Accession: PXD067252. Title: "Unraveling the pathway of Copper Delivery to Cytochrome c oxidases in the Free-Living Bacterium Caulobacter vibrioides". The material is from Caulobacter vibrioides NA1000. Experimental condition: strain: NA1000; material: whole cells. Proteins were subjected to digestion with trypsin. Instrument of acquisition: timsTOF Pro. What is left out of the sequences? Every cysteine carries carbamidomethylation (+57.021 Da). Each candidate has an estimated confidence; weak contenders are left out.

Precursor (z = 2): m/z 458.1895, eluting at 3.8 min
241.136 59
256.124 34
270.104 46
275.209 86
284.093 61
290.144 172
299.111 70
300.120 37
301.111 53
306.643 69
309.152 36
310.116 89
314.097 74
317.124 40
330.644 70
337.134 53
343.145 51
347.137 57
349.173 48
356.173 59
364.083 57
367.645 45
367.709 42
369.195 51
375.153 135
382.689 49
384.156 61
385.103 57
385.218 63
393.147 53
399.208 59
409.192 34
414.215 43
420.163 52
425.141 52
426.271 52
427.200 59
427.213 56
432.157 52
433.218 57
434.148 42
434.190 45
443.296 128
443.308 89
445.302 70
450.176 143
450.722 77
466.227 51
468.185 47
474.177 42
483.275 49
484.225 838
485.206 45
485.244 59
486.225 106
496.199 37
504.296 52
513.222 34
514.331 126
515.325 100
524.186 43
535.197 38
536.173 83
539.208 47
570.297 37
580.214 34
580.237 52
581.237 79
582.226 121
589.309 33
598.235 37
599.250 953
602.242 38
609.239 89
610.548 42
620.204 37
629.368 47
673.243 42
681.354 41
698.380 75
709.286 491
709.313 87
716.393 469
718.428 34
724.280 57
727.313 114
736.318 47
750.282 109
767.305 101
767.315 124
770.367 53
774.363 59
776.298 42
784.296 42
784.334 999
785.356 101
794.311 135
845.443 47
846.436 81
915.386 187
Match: MGQDGHDR, almost certain
Modified residues: none
Elemental formula: C34H54N14O14S
Calculated monoisotopic mass: 914.3665 Da
Error: -2.2 ppm
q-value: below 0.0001
Species: Caulobacter vibrioides
Neutral mass: 914.364 Da
Order taken from the database: D7-R8
Fragment assignments: 290.144 = y2 | 301.111 = internal-GQD | 310.116 = internal-DGH | 317.124 = b3 | 384.156 = y7-NH3^2 | 409.192 = y3-H2O | 425.141 = internal-DGHD | 427.200 = y3 | 432.157 = b4 | 484.225 = y4 | 581.237 = y5-H2O | 582.226 = y5-NH3 | 599.250 = y5 | 709.313 = y6-H2O | 727.313 = y6 | 767.305 = y7-NH3 | 784.334 = y7
Looks chimeric with: AESDAPAKK (2+, m/z 458.74): 275.209 = y2 | 443.296 = y4 | 514.331 = y5 | 716.393 = y7 | 770.367 = b8